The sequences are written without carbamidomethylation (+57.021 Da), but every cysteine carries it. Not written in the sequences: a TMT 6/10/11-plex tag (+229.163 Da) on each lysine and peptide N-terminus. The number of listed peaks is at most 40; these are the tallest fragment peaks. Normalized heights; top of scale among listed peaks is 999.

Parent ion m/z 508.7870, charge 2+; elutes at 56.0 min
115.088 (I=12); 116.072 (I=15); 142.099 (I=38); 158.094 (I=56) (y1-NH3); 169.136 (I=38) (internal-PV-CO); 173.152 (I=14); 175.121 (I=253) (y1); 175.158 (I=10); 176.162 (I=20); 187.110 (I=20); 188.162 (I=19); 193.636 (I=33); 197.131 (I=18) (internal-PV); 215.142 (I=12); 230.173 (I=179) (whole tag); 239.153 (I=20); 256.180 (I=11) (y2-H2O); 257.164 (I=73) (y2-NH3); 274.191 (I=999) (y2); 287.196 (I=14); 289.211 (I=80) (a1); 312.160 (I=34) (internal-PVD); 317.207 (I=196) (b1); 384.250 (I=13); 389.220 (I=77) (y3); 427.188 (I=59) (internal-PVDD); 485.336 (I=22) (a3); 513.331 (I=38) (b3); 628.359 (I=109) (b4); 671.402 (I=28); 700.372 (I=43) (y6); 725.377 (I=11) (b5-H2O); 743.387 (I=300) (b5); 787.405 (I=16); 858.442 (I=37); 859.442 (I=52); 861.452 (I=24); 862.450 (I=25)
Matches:
- SPVDDVR (95%)
Modified residues: only the fixed ones
Error: +9.2 ppm
Share of listed intensity explained: 86%
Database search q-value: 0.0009
Protein match: Carboxyl-terminal protease (Dhaf_4427, B8FVN0)
Protein positions: 42-48
Taxon: Desulfitobacterium hafniense
Precursor neutral mass: 1015.559 Da
Peptide ends: one end was not made by the enzyme
Order not shown by the fragments: P2-V3

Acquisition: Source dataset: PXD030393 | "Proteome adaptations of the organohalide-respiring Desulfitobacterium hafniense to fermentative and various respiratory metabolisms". Sampled organism(s): Desulfitobacterium hafniense DCB-2. The sample: strain: DCB-2; material: cells; extract: OFF-Gel peptide fraction; fraction: 01. Digestion protease: trypsin. The peptide ions were fragmented by HCD; the mass spectrometer was Orbitrap Fusion Lumos.